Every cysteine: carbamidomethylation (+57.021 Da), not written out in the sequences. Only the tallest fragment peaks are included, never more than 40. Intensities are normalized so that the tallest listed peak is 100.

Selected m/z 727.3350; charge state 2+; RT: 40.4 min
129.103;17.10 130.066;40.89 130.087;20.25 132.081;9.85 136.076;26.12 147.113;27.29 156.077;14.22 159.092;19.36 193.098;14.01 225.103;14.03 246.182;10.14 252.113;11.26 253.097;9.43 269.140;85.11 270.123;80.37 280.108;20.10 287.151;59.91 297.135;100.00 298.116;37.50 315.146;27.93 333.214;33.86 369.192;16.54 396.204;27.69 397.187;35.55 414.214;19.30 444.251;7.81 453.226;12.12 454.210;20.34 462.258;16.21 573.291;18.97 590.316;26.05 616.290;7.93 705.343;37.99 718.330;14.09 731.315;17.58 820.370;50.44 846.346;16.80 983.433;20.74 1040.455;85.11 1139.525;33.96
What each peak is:
mz,ion
147.11,y(1) +K
246.18,y(2) +V
333.21,y(3) +S
462.26,y(4) +E
590.32,y(5) +Q
705.34,y(6) +D
820.37,y(7) +D
983.43,y(8) +Y
1040.46,y(9) +G
1139.53,y(10) +V
315.15,b(2) +QW
414.21,b(3) +V
129.10,y(1)-H2O
130.09,y(1)-NH3
444.25,y(4)-H2O
573.29,y(5)-NH3
297.14,b(2)-H2O
298.12,b(2)-NH3
396.20,b(3)-H2O
397.19,b(3)-NH3
453.23,b(4)-H2O
454.21,b(4)-NH3
616.29,b(5)-H2O
731.32,b(6)-H2O
846.35,b(7)-H2O
287.15,a(2)
718.33,precursor-H2O++
136.08,Imm-Y
159.09,Imm-W
Likeliest peptide: QWVGYDDQESVK
Match probability: 99%
Mods: none; Calculated monoisotopic mass: 1452.6521 Da; Error: +2.3 ppm; Backbone bonds with an ion: 10 of 11; Organism: Homo sapiens; Precursor neutral mass: 1452.655 Da

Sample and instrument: Derived from Homo sapiens. Fragmentation | HCD.